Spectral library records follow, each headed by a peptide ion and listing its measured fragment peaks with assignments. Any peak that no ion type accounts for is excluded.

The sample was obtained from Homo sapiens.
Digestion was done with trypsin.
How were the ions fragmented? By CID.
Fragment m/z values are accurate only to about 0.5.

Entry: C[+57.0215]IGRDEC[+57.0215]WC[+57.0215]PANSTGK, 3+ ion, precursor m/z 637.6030
246.22 / 5 <a2>
274.35 / 4 <b2>
337.92 / 12 <y7 2+>
417.86 / 9 <y8 2+>
446.29 / 5 <b7 2+>
506.36 / 4 <y5>
510.85 / 5 <y9 2+>
539.40 / 18 <b8 2+>
577.37 / 3 <y6>
585.35 / 3 <b5-NH3>
591.08 / 5 <y10 2+>
619.53 / 76 <b9 2+>
674.49 / 100 <y7>
675.50 / 30 <y7 isotope>
731.50 / 3 <b6>
803.85 / 2 <b13 2+>
819.70 / 44 <y14 2+>
834.53 / 20 <y8>
835.54 / 6 <y8 isotope>
891.50 / 7 <b7>
892.53 / 3 <b7 isotope>
1020.57 / 3 <y9>
1077.57 / 6 <b8>
1078.60 / 3 <b8 isotope>
1237.61 / 4 <b9>
1238.64 / 3 <b9 isotope>
Confidence: 99%